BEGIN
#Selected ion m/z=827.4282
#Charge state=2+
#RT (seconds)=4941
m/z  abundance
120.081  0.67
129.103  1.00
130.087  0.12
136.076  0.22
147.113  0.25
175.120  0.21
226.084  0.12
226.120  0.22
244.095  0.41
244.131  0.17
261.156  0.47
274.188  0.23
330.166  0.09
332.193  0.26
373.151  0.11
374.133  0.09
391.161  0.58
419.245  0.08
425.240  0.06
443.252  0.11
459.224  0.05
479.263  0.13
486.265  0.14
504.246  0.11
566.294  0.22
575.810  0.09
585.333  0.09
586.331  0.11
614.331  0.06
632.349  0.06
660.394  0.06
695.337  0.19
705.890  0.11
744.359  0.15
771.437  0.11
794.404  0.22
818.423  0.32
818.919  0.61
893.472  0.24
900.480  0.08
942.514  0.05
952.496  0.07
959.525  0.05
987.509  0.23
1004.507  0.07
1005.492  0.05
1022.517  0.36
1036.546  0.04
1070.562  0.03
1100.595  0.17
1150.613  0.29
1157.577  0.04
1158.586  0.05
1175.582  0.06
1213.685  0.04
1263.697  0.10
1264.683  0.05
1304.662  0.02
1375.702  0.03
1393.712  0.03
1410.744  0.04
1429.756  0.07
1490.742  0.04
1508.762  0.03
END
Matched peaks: 120.081 = imm(F), 129.103 = y1-H2O, 130.087 = y1-NH3, 147.113 = y1, 226.084 = b2-H2O, 244.095 = b2, 244.131 = y2-NH3, 261.156 = y2, 332.193 = y3, 373.151 = b3-H2O, 374.133 = b3-NH3, 391.161 = b3, 479.263 = y4, 504.246 = b4, 566.294 = y5, 575.810 = y10^2+, 614.331 = b5-H2O, 695.337 = y6, 705.890 = y12^2+, 744.359 = b6-NH3, 794.404 = y7, 818.423 = precursor-H2O^2+, 818.919 = precursor-NH3^2+, 893.472 = y8, 959.525 = b8, 1004.507 = y9-H2O, 1005.492 = y9-NH3, 1022.517 = y9, 1070.562 = b9-H2O, 1150.613 = y10, 1157.577 = b10-H2O, 1158.586 = b10-H2O M+1, 1263.697 = y11, 1304.662 = b11-H2O, 1375.702 = b12-H2O, 1393.712 = b12, 1508.762 = y13-NH3
Matches:
1) QDFLKEVVESFANK (99%)
Mods: none | Elemental formula: C75H116N18O24 | Error: +0.5 ppm | Cleavages seen: 12 of 13 | Species: Mus musculus | Residues whose order the peaks leave open: Q1-D2

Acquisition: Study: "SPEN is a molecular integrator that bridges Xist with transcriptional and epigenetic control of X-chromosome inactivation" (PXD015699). Sample organism: Mus musculus. Sample details: material: nuclear extract; extract: GFP-trap immunoprecipitate. Protease: trypsin. Run on Q Exactive HF-X, fragmented with HCD.